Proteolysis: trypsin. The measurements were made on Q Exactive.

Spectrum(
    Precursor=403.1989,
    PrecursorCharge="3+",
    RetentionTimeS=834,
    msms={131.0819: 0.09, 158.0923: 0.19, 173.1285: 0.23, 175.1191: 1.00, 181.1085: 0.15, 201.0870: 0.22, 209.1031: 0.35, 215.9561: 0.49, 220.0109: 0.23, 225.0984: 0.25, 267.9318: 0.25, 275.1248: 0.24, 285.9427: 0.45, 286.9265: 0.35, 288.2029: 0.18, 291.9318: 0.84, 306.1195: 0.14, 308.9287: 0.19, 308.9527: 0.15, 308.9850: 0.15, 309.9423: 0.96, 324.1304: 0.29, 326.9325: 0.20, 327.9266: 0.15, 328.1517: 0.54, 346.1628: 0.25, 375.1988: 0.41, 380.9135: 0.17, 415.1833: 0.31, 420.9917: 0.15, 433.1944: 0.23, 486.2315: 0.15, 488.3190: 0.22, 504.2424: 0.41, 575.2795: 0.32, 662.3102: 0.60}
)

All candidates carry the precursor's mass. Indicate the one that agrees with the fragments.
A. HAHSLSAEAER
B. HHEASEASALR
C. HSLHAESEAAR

HAHSLSAEAER, option A. Count the b and y ions that match: 8 for A, 3 for B and 3 for C.

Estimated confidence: confident
Fragment ions: y1-NH3 at 158.09, y1 at 175.12, a2 at 181.11, int AE at 201.09, b2 at 209.10, int HS at 225.10, b3-H2O at 328.15, b3 at 346.16, y3 at 375.20, b4-H2O at 415.18, b4 at 433.19, y4-H2O at 486.23, y4 at 504.24, y5 at 575.28, y6 at 662.31